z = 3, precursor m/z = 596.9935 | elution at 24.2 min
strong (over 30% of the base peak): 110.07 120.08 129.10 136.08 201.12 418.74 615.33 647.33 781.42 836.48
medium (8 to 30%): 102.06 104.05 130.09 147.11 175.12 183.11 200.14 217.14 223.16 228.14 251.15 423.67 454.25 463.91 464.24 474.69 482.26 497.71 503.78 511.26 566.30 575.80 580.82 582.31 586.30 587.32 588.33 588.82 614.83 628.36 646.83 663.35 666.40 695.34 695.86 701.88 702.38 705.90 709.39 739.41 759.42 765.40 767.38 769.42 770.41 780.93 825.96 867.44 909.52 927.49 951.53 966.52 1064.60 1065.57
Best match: EVSAFLSKDLLGSHTGK, 0.90
Molecular formula: C79H129N21O26
Explained intensity: 34%
Bonds covered: 7 of 16
From protein: Glycosyl transferase, family 1 (DEACI_0194, A0A8S0W1M8)
Residues: 387-403
Protein's organism: Acididesulfobacillus acetoxydans
Observed mass: 1787.959 Da
Assignments:
* 102.06 = a(1)+
* 110.07 = Imm-H
* 120.08 = Imm-F
* 129.10 = y(1)-H2O+
* 130.09 = y(1)-NH3+
* 147.11 = y(1)+
* 201.12 = a(2)+
* 464.24 = y(9)++
* 511.26 = y(5)-H2O+
* 586.30 = y(6)+
* 628.36 = y(12)++
* 647.33 = b(6)+
* 701.88 = y(13)++
* 780.93 = y(15)++
* 927.49 = y(9)+
Likely co-fragmented peptide: HIEVTDALKDYVTKR, charge 3, m/z 596.66; its peaks: y(1)+ 175.12, b(2)+ 251.15, y(5)+ 666.40, b(6)+ 695.34, y(6)+ 781.42, y(7)+ 909.52

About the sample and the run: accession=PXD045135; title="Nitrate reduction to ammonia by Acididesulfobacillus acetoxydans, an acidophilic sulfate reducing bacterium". The sample material stems from Acididesulfobacillus acetoxydans. The sample: strain: DSM 29876; material: cells; medium: anoxic basal medium with glycerol and yeast extract; time: mid-exponential phase; treatment: nitrate as electron acceptor (20 mM nitrate). The enzyme used for digestion was trypsin. The instrument was Orbitrap Exploris 480, and the fragmentation method was HCD.